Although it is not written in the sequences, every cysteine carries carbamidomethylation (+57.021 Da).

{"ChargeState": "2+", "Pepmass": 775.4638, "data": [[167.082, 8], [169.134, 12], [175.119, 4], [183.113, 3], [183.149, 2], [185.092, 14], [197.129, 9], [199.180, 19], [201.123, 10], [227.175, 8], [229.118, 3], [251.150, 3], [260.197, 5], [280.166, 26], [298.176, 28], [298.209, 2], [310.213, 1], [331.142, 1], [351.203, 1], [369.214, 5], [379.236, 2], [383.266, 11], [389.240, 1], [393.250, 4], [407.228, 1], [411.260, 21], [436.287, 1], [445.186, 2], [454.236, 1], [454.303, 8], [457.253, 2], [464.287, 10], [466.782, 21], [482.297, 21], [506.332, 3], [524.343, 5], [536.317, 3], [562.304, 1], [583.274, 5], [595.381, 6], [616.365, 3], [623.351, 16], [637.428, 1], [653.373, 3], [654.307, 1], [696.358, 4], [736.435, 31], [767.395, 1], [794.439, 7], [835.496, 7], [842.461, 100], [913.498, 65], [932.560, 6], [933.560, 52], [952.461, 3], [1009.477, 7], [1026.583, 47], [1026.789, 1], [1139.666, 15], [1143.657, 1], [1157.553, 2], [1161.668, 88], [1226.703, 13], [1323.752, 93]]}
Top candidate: LIPSLLAPENLELK, probability 0.99
Formula: C72H124N16O21 | Intensity explained: 62% | Organism: Nematostella vectensis | Neutral mass: 1548.913 Da | Order taken from the database: P8-E9, N10-L11, L13-K14
Interpreted peaks: 167.082 = internal-PS-H2O | 183.113 = internal-SL-H2O | 185.092 = internal-PS | 199.180 = a2 | 201.123 = internal-SL | 227.175 = b2 | 260.197 = y2 | 280.166 = internal-IPS-H2O | 298.176 = internal-IPS | 383.266 = a4 | 389.240 = y3 | 393.250 = b4-H2O | 411.260 = b4 | 457.253 = y8^2 | 482.297 = internal-PSLLA | 506.332 = b5-H2O | 524.343 = b5 | 583.274 = internal-PENLE | 616.365 = y5 | 637.428 = b6 | 653.373 = y12-H2O^2 | 696.358 = internal-PENLEL | 842.461 = y7 | 913.498 = y8 | 1026.583 = y9 | 1139.666 = y10 | 1226.703 = y11 | 1323.752 = y12

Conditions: The sample derives from Nematostella vectensis. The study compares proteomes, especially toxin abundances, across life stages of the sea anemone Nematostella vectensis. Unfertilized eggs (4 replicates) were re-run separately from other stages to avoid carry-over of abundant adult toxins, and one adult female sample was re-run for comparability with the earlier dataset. Cleavage enzyme: trypsin. Instrument of acquisition: Q Exactive. These are deconvoluted peaks, so an ion of higher charge, the precursor included, can appear at its 1+ m/z.